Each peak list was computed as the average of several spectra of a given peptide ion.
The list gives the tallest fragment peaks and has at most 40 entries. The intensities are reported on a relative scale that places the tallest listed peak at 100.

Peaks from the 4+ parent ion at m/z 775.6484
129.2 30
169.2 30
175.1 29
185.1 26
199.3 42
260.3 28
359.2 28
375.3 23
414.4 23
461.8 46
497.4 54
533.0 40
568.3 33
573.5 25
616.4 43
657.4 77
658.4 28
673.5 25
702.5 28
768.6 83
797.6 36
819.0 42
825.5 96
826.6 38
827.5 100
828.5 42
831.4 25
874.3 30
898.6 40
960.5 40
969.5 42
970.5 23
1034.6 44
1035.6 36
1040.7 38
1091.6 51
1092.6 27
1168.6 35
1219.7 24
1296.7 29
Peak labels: y1 +R at 175.1; y3 +PS at 359.2; y7 at 827.5; y7++ at 414.4; y8 +A at 898.6; y9 +A at 969.5; y10 +A at 1040.7; y12 +GA at 1168.6; y14 +GA at 1296.7; y17++ +PAA at 768.6; y18++ +T at 819.0; b7 at 657.4; b9 +PA at 825.5; b10++ +P at 461.8; b11++ +A at 497.4; b12++ +A at 533.0; b18++ at 831.4; y22-H2O+++ at 673.5; a1 at 129.2; a9 at 797.6; b6-H2O or b13++ at 568.3; b7 M+1 at 658.4; b9 M+1 at 826.6; y7 M+1 at 828.5; y9 M+1 at 970.5
Sequence: RSASSPAPAPAAASLQTPAAGAGAAAAPSFHPSR
Confidence: high, 99%
Intensity explained: 69%
Bonds covered: 16 of 33
Residues the ladder does not order: R1-A7, P8-A9, A13-Q16, G21-A22, G23-A24, P28-H31, P32-S33

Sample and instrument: Source organism: Zea mays. Fragmentation was carried out by HCD. The fragment scans are low resolution (about ±0.5 m/z).